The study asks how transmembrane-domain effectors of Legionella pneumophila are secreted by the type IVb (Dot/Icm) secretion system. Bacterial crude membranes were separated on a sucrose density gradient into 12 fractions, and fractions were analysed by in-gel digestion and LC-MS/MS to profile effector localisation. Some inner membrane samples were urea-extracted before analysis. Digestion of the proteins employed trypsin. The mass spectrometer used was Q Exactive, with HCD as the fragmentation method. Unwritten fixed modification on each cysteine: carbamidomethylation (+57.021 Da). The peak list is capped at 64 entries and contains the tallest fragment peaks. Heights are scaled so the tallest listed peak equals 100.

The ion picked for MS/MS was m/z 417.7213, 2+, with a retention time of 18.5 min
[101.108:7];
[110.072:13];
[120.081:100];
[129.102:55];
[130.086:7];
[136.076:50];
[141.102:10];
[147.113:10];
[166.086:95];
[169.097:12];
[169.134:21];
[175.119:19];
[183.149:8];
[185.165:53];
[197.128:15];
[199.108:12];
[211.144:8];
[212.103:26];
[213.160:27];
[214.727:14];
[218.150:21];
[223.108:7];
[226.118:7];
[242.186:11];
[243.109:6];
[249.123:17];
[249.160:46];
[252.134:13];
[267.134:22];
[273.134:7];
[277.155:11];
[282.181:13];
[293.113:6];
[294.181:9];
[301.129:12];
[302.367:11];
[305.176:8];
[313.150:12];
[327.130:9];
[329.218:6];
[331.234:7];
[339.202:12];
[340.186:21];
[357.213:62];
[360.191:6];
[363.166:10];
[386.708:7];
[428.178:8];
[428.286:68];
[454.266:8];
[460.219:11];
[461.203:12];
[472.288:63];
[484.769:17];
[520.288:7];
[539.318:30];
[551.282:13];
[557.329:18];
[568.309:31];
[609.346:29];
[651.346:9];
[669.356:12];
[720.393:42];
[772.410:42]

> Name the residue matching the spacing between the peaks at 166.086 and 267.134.
A gap of 101.048 fits threonine (T), residue mass 101.048.

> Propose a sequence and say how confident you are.
- KIDPNTF - 98%

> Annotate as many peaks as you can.
166.086 is y1, 267.134 is y2, 242.186 is b2, 357.213 is b3, 454.266 is b4, 568.309 is b5, 669.356 is b6, 249.123 is y2-18, 363.166 is y3-18, 460.219 is y4-18, 461.203 is y4-17, 339.202 is b3-18, 340.186 is b3-17, 551.282 is b5-17, 651.346 is b6-18, 101.108 is a1, 329.218 is a3, 313.150 is internal PNT, 327.130 is internal DPN, 428.178 is internal DPNT, 120.081 is imm. F